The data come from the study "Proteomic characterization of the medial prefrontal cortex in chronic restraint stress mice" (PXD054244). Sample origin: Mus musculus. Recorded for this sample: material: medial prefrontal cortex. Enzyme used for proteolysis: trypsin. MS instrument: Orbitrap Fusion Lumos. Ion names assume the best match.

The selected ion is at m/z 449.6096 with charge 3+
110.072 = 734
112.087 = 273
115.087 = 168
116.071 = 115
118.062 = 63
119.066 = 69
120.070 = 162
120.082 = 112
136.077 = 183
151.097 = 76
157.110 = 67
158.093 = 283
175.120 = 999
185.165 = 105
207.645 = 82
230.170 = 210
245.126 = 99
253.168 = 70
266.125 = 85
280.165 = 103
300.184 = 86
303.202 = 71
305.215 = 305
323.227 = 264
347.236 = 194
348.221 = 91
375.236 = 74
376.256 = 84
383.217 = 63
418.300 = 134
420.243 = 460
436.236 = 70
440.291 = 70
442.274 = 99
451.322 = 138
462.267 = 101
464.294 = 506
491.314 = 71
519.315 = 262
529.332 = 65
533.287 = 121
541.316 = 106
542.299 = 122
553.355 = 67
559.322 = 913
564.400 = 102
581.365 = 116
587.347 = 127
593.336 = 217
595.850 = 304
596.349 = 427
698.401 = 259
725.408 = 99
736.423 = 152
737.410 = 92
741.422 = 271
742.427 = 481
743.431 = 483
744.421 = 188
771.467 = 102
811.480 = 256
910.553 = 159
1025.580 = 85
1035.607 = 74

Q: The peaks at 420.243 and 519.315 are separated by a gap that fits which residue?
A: Observed difference: 99.072. Matching residue: valine (V). Residue mass: 99.068.

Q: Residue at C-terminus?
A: Arginine, i.e. R.

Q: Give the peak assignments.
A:
y1 +R 175.120
y3 +LS 375.236
y4 +S 462.267
y5 +P 559.322
y5++ 280.165
y8++ +VIR 464.294
b1 +[+304.2071]-D 420.243
b2 +V 519.315
y1-H2O 157.110
y1-NH3 158.093
y2-NH3 245.126
y5-H2O 541.316
y5-NH3 542.299
y6-NH3 698.401
y7-NH3 811.480
y8-NH3 910.553
b4-NH3 771.467
a2 491.314
immonium R-NH3 112.087
tag ion 305.215

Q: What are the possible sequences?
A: [+304.2071]-DVIRPSLSR (very high, 99%)